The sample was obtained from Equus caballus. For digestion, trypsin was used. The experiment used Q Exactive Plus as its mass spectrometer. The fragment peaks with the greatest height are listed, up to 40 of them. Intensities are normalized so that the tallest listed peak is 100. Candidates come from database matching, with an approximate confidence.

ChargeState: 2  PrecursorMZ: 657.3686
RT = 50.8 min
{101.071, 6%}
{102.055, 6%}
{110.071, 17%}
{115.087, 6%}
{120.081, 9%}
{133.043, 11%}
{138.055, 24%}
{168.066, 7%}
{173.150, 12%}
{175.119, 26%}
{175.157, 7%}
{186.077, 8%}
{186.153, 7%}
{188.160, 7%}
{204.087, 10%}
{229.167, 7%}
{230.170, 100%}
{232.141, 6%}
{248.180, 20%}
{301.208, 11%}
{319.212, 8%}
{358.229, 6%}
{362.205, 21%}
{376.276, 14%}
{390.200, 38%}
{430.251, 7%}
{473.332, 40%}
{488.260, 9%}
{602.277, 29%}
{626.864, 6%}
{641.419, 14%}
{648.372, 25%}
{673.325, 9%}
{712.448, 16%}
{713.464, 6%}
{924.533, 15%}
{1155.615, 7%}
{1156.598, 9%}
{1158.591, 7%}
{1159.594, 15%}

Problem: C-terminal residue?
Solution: Lysine, K.

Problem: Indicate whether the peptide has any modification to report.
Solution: Yes. Modification list: a TMT 6/10/11-plex tag on the N-terminus, carbamidomethylation on C1 and a TMT 6/10/11-plex tag on K8.

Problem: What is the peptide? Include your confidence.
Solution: [TMT6plex]-C[Carbamidomethyl]PDAPAPK[TMT6plex] (almost certain, 98%)

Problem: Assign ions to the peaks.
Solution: 376.276 y1 | 473.332 y2 | 641.419 y4 | 712.448 y5 | 924.533 y7 | 390.200 b1 | 602.277 b3 | 673.325 b4 | 362.205 a1 | 648.372 parent-H2O 2+ | 133.043 imm C(cam) | 230.170 whole tag

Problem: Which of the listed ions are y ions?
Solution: y1, y2, y4, y5 and y7.